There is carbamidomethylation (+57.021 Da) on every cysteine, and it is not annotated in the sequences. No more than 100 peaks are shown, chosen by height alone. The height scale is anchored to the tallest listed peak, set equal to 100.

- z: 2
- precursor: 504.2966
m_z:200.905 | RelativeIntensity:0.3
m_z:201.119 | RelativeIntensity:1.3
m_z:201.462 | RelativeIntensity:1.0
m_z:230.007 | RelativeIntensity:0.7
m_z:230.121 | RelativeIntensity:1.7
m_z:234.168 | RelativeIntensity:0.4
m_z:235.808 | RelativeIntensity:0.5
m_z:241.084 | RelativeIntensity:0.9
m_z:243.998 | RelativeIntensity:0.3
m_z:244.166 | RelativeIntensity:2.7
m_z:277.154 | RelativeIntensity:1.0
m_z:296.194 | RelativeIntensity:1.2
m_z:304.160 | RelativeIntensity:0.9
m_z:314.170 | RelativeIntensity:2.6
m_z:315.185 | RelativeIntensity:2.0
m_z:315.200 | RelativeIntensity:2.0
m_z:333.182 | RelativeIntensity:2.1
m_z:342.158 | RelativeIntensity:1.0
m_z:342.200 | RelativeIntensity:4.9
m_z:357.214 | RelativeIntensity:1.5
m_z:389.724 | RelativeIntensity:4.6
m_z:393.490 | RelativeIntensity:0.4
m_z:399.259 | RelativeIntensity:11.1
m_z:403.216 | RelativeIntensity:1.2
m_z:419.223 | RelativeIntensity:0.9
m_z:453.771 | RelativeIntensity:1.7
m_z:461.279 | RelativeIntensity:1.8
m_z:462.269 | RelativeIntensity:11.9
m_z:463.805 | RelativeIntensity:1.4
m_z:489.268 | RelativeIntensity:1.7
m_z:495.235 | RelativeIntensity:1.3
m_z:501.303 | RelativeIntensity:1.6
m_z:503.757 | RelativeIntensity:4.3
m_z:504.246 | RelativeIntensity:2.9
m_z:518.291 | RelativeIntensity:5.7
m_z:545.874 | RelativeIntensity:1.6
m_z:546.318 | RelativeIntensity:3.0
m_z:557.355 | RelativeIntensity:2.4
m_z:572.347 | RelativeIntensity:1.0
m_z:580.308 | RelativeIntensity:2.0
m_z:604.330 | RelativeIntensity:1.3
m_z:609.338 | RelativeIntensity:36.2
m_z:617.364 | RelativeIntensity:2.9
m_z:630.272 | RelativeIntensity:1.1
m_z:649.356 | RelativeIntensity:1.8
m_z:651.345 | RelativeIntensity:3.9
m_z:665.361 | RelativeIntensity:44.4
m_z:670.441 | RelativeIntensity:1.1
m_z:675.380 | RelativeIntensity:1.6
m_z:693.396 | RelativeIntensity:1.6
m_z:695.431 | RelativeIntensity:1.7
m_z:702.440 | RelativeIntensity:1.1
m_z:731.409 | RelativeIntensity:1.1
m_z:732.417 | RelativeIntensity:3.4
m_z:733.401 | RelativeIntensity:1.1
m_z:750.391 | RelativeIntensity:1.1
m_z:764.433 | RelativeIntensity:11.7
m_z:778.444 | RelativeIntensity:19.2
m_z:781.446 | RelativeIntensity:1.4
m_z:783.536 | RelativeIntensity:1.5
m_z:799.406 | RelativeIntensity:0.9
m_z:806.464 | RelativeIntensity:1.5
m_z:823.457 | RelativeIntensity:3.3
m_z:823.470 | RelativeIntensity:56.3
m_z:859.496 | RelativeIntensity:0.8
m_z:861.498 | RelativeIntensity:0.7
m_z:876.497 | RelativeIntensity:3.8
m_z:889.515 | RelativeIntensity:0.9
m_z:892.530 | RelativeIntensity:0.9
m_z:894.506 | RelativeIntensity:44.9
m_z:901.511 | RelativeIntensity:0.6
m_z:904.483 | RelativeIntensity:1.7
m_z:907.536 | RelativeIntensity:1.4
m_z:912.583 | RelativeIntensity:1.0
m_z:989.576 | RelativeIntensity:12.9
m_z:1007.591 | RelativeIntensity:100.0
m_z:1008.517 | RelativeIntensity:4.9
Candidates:
1. LAK(hib)FFAPK: strong
PTMs: hydroxyisobutyrylation on K3
Elemental formula: C51H78N10O11
Calculated mass: 1006.5852 Da
Precursor mass error: -6.5 ppm
Matched intensity: 60%
Bond coverage: 6 of 7
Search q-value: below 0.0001
Neutral mass: 1006.579 Da
Residues the ladder does not order: P7-K8
Peak labels: 1007.59: precursor+ | 823.47: y(6)+ | 894.51: y(7)+ | 609.34: y(5)+ | 462.27: y(4)+ | 764.43: b(6)+ | 399.26: b(3)+ | 244.17: y(2)+ | 315.20: y(3)+ | 580.31: int AK(hib)FF | 675.38: b(5)-H2O+ | 693.40: b(5)+

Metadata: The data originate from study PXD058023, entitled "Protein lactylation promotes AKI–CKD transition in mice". The sample analysed here came from Mus musculus. Conditions of this sample: material: kidney. The peptides result from digestion with trypsin. MS/MS acquired on timsTOF Pro. Fragments with a clear isotope pattern were recalculated as singly charged ions.